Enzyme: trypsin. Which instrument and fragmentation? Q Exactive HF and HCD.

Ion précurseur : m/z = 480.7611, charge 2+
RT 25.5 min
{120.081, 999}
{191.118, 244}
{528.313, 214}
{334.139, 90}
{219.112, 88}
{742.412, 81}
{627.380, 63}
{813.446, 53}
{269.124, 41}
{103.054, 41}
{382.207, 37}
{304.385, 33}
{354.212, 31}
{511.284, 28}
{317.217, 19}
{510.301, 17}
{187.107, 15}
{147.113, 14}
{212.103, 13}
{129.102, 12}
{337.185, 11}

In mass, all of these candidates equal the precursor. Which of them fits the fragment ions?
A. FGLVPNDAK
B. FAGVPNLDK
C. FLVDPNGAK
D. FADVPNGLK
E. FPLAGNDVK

D.

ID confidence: 99%
Assignments: 120.081 (Imm-F) | 129.102 (y1-H2O) | 147.113 (y1) | 191.118 (a2) | 212.103 (internal-PN) | 219.112 (b2) | 269.124 (internal-PNG) | 317.217 (y3) | 334.139 (b3) | 382.207 (internal-PNGL) | 511.284 (y5-NH3) | 528.313 (y5) | 627.380 (y6) | 742.412 (y7) | 813.446 (y8)